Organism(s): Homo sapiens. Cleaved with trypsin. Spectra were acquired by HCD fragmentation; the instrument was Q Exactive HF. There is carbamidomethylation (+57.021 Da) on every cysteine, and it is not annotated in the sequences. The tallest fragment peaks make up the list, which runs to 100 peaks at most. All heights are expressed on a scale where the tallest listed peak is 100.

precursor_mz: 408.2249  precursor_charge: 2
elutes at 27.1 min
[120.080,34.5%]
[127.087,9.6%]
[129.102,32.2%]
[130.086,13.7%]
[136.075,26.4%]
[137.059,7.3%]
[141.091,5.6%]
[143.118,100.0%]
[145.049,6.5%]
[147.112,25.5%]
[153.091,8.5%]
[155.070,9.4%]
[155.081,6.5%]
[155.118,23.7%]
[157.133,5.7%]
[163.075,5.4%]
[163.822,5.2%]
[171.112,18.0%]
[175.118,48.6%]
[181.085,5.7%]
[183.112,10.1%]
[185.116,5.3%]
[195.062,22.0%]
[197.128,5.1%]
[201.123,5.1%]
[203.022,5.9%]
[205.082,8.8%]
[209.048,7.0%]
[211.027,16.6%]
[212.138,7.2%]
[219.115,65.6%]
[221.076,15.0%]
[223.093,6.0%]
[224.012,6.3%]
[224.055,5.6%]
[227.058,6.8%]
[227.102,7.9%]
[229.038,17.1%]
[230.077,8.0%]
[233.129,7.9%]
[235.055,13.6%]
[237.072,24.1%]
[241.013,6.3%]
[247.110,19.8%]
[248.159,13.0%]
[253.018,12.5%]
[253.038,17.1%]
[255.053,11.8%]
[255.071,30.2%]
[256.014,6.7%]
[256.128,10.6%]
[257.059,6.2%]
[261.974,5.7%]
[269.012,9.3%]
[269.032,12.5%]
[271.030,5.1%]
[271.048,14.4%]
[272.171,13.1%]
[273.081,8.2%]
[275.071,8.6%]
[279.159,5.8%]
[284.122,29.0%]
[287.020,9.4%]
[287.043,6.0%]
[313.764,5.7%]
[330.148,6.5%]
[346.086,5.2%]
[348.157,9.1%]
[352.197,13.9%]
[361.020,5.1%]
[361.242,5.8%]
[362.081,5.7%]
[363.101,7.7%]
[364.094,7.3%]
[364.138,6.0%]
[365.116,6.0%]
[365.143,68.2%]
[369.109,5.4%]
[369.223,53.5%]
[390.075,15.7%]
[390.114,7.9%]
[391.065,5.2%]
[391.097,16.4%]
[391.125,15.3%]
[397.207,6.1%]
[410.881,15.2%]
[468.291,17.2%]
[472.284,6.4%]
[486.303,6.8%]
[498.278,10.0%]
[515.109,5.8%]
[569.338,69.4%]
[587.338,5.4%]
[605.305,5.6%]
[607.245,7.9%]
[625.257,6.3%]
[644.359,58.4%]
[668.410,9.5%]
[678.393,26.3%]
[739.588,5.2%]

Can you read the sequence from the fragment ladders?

Precursor m/z = 408.2249, charge = 2+, neutral mass = 814.435 Da.

y series, read from the C-terminus, beginning at water plus a proton (19.018):
y1 175.118: +156.100 = R
y2 272.171: +97.053 = P
y3 369.223: +97.052 = P
y4 468.291: +99.068 = V
y5 569.338: +101.047 = T
y6 668.410: +99.072 = V
From the final y ion to the full peptide (MH+): 147.03 = M(+15.99)

b series | from N-terminus | start H+ (1.007):
b2 247.110: +246.103 = possibly M(+15.99) + V
b3 348.157: +101.047 = T

The peptide assignment is M[+15.9949]VTVPPR, for which the calculated mass is 814.437 Da.

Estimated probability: 99%
Assigned peaks:
y1 175.118
y2 272.171
y3 369.223
y4 468.291
y5 569.338
y6 668.410
b2 247.110
b3 348.157
y3-NH3 352.197
b2-CH4SO 183.112
b3-H2O 330.148
a2 219.115